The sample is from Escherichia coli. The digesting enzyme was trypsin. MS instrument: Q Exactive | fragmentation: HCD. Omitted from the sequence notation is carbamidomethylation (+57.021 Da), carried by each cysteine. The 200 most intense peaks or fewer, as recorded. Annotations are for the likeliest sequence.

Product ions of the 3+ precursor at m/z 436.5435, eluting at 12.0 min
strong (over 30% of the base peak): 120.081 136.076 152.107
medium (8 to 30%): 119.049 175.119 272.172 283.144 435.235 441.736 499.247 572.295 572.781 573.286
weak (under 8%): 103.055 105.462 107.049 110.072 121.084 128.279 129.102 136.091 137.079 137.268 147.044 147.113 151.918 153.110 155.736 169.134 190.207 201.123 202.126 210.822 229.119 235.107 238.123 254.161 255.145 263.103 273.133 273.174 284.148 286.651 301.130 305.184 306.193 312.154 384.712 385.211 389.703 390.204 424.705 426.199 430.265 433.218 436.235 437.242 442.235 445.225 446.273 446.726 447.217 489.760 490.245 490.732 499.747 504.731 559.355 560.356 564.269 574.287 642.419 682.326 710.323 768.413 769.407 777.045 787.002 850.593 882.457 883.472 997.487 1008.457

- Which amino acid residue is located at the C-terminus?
  R, that is, arginine.

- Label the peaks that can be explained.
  {"136.076": "Y immonium", "120.081": "F immonium", "272.172": "y2", "572.295": "y4", "175.119": "y1", "283.144": "a2", "499.247": "y7^2+", "572.781": "y8^2+", "573.286": "y8^2+ 13C", "441.736": "y6^2+", "499.747": "y7^2+ 13C", "768.413": "y5", "110.072": "H immonium", "384.712": "y5^2+", "137.079": "Y immonium 13C", "426.199": "internal DNK(+68.03)", "442.235": "y6^2+ 13C", "255.145": "y2-17", "490.732": "y7-17^2+", "273.174": "y2 13C", "997.487": "y7", "286.651": "y4^2+", "301.130": "internal HY", "263.103": "internal FD", "284.148": "a2 13C", "273.133": "internal HY-28", "882.457": "y6", "235.107": "internal FD-28", "121.084": "F immonium 13C", "433.218": "y6-17^2+", "385.211": "y5^2+ 13C", "564.269": "y8-17^2+", "254.161": "y2-18", "490.245": "y7-18^2+"}

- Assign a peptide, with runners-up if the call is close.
  YFDNK(+68.03)HYPR
Confidence: confident, 99%

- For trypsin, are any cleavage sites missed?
  Count: 0.